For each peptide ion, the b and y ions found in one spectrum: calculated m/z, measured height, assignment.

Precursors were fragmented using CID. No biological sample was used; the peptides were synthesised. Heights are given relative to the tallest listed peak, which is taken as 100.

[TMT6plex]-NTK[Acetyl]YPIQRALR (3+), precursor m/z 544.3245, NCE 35
[175.119, 13] = y1
[288.203, 2] = y2
[308.187, 5] = b3^2
[322.204, 1] = y5^2
[344.213, 7] = b1
[359.240, 10] = y3
[389.718, 4] = b4^2
[427.272, 15] = y7^2
[438.245, 3] = b5^2
[445.261, 6] = b2
[494.787, 1] = b6^2
[508.804, 12] = y8^2
[515.341, 4] = y4
[593.856, 8] = y9^2
[615.366, 62] = b3
[636.867, 21] = b8^2
[643.400, 7] = y5
[644.380, 13] = y10^2
[672.385, 60] = b9^2
[728.927, 100] = b10^2
[756.484, 1] = y6
[778.430, 54] = b4
[853.537, 7] = y7
[875.482, 1] = b5
[988.567, 4] = b6
[1116.625, 1] = b7

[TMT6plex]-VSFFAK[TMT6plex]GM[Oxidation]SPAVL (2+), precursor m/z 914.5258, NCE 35
[399.260, 6] = y4
[416.271, 9] = b2
[486.292, 2] = y5
[563.339, 12] = b3
[569.855, 15] = b6^2
[598.366, 10] = b7^2
[633.328, 2] = y6
[671.883, 11] = b8^2
[690.349, 2] = y7
[706.894, 5] = y11^2
[710.407, 15] = b4
[715.399, 33] = b9^2
[750.410, 3] = y12^2
[763.926, 4] = b10^2
[781.445, 12] = b5
[799.444, 66] = b11^2
[848.978, 100] = b12^2
[1047.607, 7] = y8
[1118.644, 8] = y9
[1138.703, 16] = b6
[1195.724, 3] = b7
[1265.713, 6] = y10
[1342.759, 4] = b8
[1412.781, 7] = y11
[1429.791, 7] = b9

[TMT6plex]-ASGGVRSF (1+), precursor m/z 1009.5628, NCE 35
[301.207, 7] = b1
[388.239, 13] = b2
[409.219, 4] = y3
[445.261, 8] = b3
[502.282, 28] = b4
[508.288, 2] = y4
[565.309, 5] = y5
[601.351, 44] = b5
[622.331, 17] = y6
[709.363, 17] = y7
[757.452, 100] = b6
[844.484, 44] = b7

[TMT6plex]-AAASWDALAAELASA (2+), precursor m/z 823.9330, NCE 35
[561.288, 17] = y6
[632.325, 17] = y7
[716.393, 17] = b5
[745.409, 33] = y8
[902.457, 33] = b7
[1015.541, 100] = b8
[1086.578, 83] = b9
[1157.615, 83] = b10
[1286.658, 83] = b11
[1399.742, 33] = b12

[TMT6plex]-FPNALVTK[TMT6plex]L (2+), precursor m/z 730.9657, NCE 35
[377.239, 43] = b1
[474.291, 1] = b2
[489.360, 8] = y2
[542.850, 2] = y8^2
[588.334, 4] = b3
[590.407, 23] = y3
[659.371, 9] = b4
[665.418, 21] = b8^2
[689.476, 17] = y4
[772.456, 12] = b5
[802.560, 11] = y5
[871.524, 11] = b6
[873.597, 7] = y6
[972.572, 5] = b7
[987.640, 4] = y7
[1084.693, 100] = y8